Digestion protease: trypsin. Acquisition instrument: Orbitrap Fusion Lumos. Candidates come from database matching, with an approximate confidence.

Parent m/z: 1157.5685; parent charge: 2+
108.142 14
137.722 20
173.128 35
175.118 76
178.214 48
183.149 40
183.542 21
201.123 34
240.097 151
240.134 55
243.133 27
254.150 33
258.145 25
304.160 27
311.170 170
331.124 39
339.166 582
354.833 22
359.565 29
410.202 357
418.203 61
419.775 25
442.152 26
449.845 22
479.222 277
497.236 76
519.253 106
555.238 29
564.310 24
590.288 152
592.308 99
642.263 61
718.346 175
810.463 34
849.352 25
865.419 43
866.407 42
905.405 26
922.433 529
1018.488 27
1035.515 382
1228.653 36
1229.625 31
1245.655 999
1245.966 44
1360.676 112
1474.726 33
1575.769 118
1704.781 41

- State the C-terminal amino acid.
  R, arginine.

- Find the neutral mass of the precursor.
  2313.122 Da, found by subtracting 1.00728 from the m/z and multiplying the difference by 2.

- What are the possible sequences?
  [-17.0265]-QQVASLETNDPILGFQATNER
P(correct): 0.99

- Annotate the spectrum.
  173.128: SL-CO internal, 175.118: y1, 201.123: SL internal, 240.097: b2, 240.134: VAS-H2O internal, 243.133: LE internal, 258.145: VAS internal, 304.160: y2, 311.170: a3, 331.124: TND internal, 339.166: b3, 410.202: b4, 418.203: y3, 479.222: b5-H2O, 497.236: b5, 519.253: y4, 590.288: y5, 592.308: b6-H2O, 718.346: y6, 865.419: y7, 905.405: y8-NH3, 922.433: y8, 1018.488: y9-NH3, 1035.515: y9, 1245.655: y11, 1360.676: y12, 1474.726: y13, 1575.769: y14

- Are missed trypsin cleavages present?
  Zero.

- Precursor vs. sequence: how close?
  Using the theoretical m/z of 1157.5691, one obtains an error of -0.5 ppm.

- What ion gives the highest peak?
  m/z 1245.655 corresponds to y11, i.e. the last 11 residues (PILGFQATNER), charge 1+.